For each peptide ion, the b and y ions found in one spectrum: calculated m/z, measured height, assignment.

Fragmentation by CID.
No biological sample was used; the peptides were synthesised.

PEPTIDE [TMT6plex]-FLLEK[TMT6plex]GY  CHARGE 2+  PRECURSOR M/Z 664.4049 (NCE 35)
377.2386 65 b1
476.2893 3 y6++
490.3227 63 b2
545.3572 100 b5++
573.8680 44 b6++
596.3605 76 y3
603.4067 49 b3
725.4031 57 y4
732.4493 62 b4
838.4872 78 y5
951.5712 82 y6

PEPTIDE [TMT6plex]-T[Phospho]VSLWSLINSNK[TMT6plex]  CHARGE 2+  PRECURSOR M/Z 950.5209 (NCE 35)
376.2757 30 y1
411.1842 26 b1
490.3187 13 y2
510.2526 4 b2
577.3507 35 y3
597.2847 9 b3
691.3936 83 y4
710.3687 17 b4
804.4777 57 y5
896.4481 65 b5
917.5618 57 y6
1004.5938 100 y7
1096.5641 4 b7
1190.6731 91 y8
1209.6482 35 b8
1303.7572 39 y9
1323.6912 13 b9
1390.7892 65 y10
1489.8575 57 y11
1524.7661 4 b11

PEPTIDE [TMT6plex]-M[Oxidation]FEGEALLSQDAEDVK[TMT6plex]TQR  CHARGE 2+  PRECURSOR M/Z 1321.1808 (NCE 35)
839.3807 8 b5
860.5515 77 y5
910.4178 8 b6
975.5784 23 y6
995.0261 15 y16++
1023.5018 15 b7
1104.6211 15 y7
1133.0817 15 y18++
1136.5859 23 b8
1175.6582 100 y8
1223.6179 8 b9
1234.1250 8 b18++
1290.6851 46 y9
1418.7437 8 y10
1466.7035 62 b11
1505.7758 38 y11
1618.8597 31 y12
1666.7832 15 b13
1731.9438 15 y13
1781.8101 38 b14
1802.9810 23 y14
1989.0450 15 y16

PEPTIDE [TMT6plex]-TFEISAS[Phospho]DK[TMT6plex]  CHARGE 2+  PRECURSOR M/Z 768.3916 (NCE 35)
331.2179 5 b1
376.2757 47 y1
478.2863 3 b2
491.3027 16 y2
529.7521 2 y7++
603.2863 3 y8++
607.3289 20 b3
658.3010 6 y3
720.4130 100 b4
807.4450 6 b5
816.3702 8 y5
878.4821 5 b6
929.4542 7 y6
1045.4805 1 b7
1058.4968 2 y7
1160.5074 11 b8
1205.5653 2 y8